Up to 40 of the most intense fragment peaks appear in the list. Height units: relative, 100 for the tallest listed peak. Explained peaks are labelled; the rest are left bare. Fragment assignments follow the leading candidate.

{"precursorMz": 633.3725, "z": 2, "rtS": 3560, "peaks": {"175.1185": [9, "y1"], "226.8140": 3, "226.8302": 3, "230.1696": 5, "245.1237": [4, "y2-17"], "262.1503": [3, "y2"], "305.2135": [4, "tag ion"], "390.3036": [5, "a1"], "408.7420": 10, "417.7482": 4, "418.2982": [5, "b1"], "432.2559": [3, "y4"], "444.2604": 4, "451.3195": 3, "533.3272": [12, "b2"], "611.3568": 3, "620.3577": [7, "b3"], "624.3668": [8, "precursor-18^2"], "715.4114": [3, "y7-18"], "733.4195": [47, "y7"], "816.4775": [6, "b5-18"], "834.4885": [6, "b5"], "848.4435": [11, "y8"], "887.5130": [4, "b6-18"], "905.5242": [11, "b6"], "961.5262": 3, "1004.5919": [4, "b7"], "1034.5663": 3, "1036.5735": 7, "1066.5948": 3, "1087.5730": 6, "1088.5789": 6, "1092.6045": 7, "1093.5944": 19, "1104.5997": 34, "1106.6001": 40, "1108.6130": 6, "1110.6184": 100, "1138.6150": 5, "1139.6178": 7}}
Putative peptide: [TMTpro]-IDSLTAVSR (secure)
Modified residues: a TMTpro tag on the N-terminus; Chemical formula: C48[13C]7H97N13[15N]2O18; Calculated mass: 1264.7312 Da; Explained intensity: 35%; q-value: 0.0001; Measured neutral mass: 1264.730 Da; Order taken from the database: L4-T5

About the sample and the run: enzyme=trypsin. Acquisition was done on Orbitrap Fusion Lumos.